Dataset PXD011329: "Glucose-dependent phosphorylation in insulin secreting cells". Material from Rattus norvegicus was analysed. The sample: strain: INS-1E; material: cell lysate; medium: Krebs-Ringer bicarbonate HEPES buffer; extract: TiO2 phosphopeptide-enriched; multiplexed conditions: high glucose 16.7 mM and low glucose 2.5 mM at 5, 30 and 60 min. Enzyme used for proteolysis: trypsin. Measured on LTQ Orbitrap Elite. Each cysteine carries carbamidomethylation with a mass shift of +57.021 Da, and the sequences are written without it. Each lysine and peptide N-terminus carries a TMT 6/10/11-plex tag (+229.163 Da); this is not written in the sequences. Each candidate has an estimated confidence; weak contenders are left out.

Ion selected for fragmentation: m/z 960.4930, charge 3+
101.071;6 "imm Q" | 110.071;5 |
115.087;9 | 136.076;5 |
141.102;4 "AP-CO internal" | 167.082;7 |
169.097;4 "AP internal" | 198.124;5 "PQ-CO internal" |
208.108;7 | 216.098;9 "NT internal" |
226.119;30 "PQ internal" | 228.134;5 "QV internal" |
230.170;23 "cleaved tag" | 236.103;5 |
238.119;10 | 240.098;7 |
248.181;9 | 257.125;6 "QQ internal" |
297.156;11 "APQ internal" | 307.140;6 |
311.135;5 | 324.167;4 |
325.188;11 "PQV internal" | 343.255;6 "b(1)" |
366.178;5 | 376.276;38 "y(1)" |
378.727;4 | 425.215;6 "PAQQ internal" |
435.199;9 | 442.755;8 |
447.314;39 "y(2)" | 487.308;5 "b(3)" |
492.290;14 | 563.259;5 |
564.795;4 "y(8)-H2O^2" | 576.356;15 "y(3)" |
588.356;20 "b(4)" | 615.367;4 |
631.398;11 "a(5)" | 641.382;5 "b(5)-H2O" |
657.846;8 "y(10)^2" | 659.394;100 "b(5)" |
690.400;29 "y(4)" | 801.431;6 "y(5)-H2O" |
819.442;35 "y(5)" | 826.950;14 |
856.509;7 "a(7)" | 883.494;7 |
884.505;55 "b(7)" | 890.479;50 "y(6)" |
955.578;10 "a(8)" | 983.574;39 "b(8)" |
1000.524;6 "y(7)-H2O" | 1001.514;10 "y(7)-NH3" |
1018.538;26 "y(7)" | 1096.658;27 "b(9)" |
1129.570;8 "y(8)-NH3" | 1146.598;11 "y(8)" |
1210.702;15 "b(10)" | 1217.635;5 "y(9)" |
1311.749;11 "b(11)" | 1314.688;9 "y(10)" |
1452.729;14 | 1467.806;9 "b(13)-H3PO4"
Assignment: LGSTAPQVLNTSS(ph)PAQQAENEAK
Certainty: 75%
Close rivals: LGSTAPQVLNTS(ph)SPAQQAENEAK [25%]
Positional isomers that this scan does not fully resolve.
Source protein: NSFL1 cofactor p47 (Nsfl1c, O35987); Position in protein: 260-282; Protein's organism: Rattus norvegicus